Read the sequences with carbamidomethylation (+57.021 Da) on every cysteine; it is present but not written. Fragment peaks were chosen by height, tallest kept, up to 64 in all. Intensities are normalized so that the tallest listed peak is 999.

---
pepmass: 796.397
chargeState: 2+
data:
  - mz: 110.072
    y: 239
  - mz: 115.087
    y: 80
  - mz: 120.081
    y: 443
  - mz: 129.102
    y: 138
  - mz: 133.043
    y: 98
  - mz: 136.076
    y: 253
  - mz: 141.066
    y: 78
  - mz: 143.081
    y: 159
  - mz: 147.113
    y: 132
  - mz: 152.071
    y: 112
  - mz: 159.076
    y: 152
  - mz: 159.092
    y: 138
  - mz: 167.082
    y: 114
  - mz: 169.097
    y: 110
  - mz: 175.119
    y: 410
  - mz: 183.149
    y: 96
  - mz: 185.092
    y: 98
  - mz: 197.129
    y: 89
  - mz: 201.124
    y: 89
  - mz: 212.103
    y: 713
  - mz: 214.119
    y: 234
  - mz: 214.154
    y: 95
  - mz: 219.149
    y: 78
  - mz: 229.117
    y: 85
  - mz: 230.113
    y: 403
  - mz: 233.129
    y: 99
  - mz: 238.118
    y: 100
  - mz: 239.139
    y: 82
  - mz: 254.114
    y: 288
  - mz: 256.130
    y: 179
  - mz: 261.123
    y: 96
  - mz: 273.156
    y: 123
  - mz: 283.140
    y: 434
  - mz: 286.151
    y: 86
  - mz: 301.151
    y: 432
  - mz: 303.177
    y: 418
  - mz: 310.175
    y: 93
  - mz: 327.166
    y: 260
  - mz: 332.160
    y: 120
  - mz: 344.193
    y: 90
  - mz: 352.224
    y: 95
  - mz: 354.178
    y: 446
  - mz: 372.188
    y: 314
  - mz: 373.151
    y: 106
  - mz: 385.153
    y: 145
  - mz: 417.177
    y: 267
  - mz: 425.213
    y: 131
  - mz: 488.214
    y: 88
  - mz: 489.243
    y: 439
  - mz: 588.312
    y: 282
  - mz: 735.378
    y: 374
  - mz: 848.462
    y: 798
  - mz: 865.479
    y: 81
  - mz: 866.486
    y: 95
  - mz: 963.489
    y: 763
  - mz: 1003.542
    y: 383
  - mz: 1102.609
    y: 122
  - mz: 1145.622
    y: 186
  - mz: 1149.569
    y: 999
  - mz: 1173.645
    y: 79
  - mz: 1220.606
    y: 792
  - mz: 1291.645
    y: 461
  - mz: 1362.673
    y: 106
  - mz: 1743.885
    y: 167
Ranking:
1. ASAAAAWDLFVGEQR (99%)
Theoretical neutral mass: 1590.7791 Da
Intensity explained: 69%
Backbone bonds with an ion: 12 of 14
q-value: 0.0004
Neutral mass: 1590.779 Da
Order not shown by the fragments: A1-S2, G12-E13
Annotation: 115.087 [int AA-28] | 120.081 [immonium F] | 141.066 [b2-18] | 143.081 [int AA] | 159.076 [b2] | 159.092 [immonium W] | 175.119 [y1] | 201.124 [int DL-28] | 212.103 [b3-18] | 214.119 [int AAA] | 229.117 [int DL] | 230.113 [b3] | 273.156 [a4] | 283.140 [b4-18] | 286.151 [y2-17] | 301.151 [b4] | 303.177 [y2] | 344.193 [a5] | 354.178 [b5-18] | 372.188 [b5] | 373.151 [int AWD] | 425.213 [b6-18] | 489.243 [y4] | 588.312 [y5] | 735.378 [y6] | 848.462 [y7] | 963.489 [y8] | 1149.569 [y9] | 1220.606 [y10] | 1291.645 [y11] | 1362.673 [y12]

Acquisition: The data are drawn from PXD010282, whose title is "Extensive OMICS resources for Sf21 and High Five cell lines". The study's record names Spodoptera frugiperda and Trichoplusia ni. Experimental condition: strain: Sf21; material: cells; extract: tryptic peptides, high pH reversed-phase prefractionated; method: MaxQuant Andromeda peak list, HCD FTMS. Digestion enzyme: trypsin. The software merged each recognised isotope cluster into one peak at charge 1.